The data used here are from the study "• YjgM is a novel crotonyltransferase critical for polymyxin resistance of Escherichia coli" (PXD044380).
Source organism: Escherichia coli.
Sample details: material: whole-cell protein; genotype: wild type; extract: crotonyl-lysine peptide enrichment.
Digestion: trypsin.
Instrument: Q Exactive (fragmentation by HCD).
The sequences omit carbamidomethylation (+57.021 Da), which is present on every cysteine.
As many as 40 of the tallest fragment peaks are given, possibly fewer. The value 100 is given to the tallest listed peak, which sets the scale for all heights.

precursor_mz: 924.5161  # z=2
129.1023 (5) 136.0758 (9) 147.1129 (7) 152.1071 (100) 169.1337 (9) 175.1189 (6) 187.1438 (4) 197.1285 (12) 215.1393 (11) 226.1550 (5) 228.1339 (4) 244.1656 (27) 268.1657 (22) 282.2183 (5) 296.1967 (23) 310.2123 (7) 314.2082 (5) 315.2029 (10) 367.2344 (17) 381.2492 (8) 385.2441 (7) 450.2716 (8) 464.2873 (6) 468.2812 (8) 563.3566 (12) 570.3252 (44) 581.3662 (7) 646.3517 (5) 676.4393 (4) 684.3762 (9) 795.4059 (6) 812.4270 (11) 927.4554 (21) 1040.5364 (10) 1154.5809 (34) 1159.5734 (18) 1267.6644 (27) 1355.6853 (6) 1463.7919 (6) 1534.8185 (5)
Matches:
* LTVAK(+68.03)LNIDQNPGTAPK (0.99)
Modifications: crotonylation on K5 | Formula: C82H138N22O26 | Matched intensity: 68% | Bond coverage: 12 of 16 | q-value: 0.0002 | Protein match: Thioredoxin 1 (trxA, P0AA27) | Location: 54-70 | Protein's organism: Escherichia coli | Observed mass: 1847.018 Da
Ions assigned:
129.1023 (5)(y1-H2O) 136.0758 (9)(?) 147.1129 (7)(y1) 152.1071 (100)(?) 169.1337 (9)(?) 175.1189 (6)(?) 187.1438 (4)(a2) 197.1285 (12)(b2-H2O) 215.1393 (11)(b2) 226.1550 (5)(y2-H2O) 228.1339 (4)(int LN) 244.1656 (27)(y2) 268.1657 (22)(int AK(+68.03)) 282.2183 (5)(int K(+68.03)L-CO) 296.1967 (23)(b3-H2O) 310.2123 (7)(int K(+68.03)L) 314.2082 (5)(b3) 315.2029 (10)(y3) 367.2344 (17)(b4-H2O) 381.2492 (8)(int AK(+68.03)L) 385.2441 (7)(b4) 450.2716 (8)(?) 464.2873 (6)(?) 468.2812 (8)(int TVAK(+68.03)) 563.3566 (12)(b5-H2O) 570.3252 (44)(y6) 581.3662 (7)(b5) 646.3517 (5)(?) 676.4393 (4)(b6-H2O) 684.3762 (9)(?) 795.4059 (6)(y8-NH3) 812.4270 (11)(y8) 927.4554 (21)(y9) 1040.5364 (10)(y10) 1154.5809 (34)(y11) 1159.5734 (18)(?) 1267.6644 (27)(y12) 1355.6853 (6)(?) 1463.7919 (6)(y13) 1534.8185 (5)(y14)